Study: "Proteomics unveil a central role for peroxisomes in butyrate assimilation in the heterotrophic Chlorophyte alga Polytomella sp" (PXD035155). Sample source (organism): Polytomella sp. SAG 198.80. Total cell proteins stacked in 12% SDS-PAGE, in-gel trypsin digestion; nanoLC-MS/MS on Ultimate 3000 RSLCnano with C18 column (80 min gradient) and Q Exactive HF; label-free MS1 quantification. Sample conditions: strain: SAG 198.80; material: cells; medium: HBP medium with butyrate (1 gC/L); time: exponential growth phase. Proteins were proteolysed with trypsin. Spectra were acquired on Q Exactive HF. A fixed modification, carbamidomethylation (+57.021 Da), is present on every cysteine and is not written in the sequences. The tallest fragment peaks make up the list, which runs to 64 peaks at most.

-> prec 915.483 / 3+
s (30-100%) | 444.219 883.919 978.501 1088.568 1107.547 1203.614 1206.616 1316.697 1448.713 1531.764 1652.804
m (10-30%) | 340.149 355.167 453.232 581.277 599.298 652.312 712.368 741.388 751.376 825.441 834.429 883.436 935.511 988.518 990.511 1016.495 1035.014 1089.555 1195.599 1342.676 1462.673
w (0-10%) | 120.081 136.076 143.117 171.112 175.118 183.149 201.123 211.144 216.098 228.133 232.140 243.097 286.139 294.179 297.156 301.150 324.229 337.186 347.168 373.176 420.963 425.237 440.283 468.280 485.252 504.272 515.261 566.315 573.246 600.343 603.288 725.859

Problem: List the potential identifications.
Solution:
1. (ac)-AEPLILNSVIGFGGQVEGGLVAHPDGR (prob. 99%)

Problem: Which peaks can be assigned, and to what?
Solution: 120.08 imm(F), 143.12 internal IG-CO, 171.11 internal IG, 175.12 y1, 183.15 internal PL-CO, 211.14 internal PL, 228.13 internal LN, 232.14 y2, 243.10 b2, 286.14 internal VEG, 301.15 internal NSV, 324.23 internal PLI, 340.15 b3, 347.17 y3, 425.24 a4, 444.22 y4, 453.23 b4, 566.32 b5, 581.28 y5, 652.31 y6, 751.38 y7, 978.50 y10, 1107.55 y11, 1206.62 y12, 1448.71 y15, 1652.80 y17

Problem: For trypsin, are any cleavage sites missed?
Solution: Count: 0.

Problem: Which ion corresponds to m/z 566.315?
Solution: The ion at m/z 566.315 is b5, corresponding to the first 5 residues (AEPLI), charge 1+.

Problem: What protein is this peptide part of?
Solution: Cilia- and flagella-associated protein 52 (PPAR00522_LOCUS21087, A0A7S0VJE7, Polytomella parva), residues 2 to 28.